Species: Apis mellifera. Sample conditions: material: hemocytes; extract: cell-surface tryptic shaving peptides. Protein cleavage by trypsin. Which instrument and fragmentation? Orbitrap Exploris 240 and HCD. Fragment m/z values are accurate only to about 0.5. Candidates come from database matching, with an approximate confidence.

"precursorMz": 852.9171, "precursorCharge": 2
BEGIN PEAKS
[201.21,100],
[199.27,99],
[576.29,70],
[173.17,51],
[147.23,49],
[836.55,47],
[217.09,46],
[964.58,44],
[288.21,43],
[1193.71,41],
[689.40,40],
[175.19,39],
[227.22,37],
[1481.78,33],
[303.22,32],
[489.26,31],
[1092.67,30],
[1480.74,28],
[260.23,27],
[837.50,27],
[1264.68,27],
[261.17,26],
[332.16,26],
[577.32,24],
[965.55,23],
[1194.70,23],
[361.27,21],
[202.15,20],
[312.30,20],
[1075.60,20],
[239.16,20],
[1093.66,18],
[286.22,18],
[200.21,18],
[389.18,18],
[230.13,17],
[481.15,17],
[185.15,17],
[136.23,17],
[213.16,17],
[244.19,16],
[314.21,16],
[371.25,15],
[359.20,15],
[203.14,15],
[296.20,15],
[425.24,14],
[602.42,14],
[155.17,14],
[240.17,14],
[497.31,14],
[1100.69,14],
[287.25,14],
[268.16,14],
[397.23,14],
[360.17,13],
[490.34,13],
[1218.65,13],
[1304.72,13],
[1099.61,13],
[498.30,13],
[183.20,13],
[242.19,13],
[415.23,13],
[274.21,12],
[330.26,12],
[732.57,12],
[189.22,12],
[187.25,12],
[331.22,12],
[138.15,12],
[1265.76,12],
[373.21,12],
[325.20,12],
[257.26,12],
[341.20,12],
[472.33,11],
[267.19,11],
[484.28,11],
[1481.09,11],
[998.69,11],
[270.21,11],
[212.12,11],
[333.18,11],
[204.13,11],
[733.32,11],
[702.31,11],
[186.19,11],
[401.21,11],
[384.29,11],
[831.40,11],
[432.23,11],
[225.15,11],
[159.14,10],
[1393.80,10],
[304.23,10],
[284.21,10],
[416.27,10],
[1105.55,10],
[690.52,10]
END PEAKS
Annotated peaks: y1 = 147.23, a2 = 173.17, b2-H2O = 183.20, b2 = 201.21, y2-H2O = 242.19, y2 = 260.23, b3-H2O = 314.21, b3 = 332.16, y3 = 361.27, a5 = 432.23, y4-NH3 = 472.33, y4 = 489.26, y4 M+1 = 490.34, y5 = 602.42
Leading candidate: AEMAGFTHEELQTLK - probable
Modified residues: none | Chemical formula: C74H117N19O25S | Calculated monoisotopic mass: 1703.8189 Da | Intensity explained: 19% | Bonds covered: 7 of 14 | From protein: Alpha-2-macroglobulin receptor-associated protein (411533, A0A7M7R552) | Protein's organism: Apis mellifera